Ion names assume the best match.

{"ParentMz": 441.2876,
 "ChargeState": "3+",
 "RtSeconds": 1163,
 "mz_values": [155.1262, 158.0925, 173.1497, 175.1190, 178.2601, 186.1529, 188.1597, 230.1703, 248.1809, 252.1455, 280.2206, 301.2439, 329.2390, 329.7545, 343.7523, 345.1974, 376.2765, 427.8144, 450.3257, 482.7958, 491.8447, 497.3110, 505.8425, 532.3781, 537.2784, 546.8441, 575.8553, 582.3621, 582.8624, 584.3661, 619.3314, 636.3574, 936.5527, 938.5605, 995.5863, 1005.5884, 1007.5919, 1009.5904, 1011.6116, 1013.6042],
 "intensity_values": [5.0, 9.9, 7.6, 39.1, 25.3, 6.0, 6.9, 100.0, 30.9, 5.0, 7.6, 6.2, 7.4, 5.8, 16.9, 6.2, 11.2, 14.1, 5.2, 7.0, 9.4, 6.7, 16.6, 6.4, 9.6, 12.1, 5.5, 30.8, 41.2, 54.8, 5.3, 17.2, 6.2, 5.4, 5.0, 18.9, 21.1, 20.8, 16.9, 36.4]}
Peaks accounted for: y1 +R (175.12); y5 (636.36); y6++ +K(tmt) (497.31); b1 +(tmt)-V (329.24); b2++ +K(tmt) (343.75); b5++ +PVQ (505.84); y1-NH3 (158.09); y5-NH3 (619.33); a1 (301.24); whole tag (230.17)
Rank 1: (tmt)-VK(tmt)PVQHR - 90% or (tmt)-VK(tmt)FRTGR - 5%
More than one sequence is compatible with the scan.
Precursor error: +1.0 ppm
Explained intensity: 34%
Backbone bonds with an ion: 4 of 6
From protein: single-stranded DNA cytosine deaminase (Apobec3b, G3I2J2)
Neutral mass: 1320.841 Da

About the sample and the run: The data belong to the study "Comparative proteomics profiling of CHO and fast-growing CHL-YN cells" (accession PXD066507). Organism: Cricetulus griseus. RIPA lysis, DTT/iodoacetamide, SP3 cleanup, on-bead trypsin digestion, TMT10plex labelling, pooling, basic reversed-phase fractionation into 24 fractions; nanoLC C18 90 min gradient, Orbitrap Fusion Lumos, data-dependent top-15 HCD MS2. Experimental condition: tmt channels: CHO-K1-IgG cells, CHL-YN-IgG cells, lung tissue (triplicates); fraction: 24. Digestion was done with trypsin. Mass spectrometer Orbitrap Fusion Lumos, fragmentation HCD.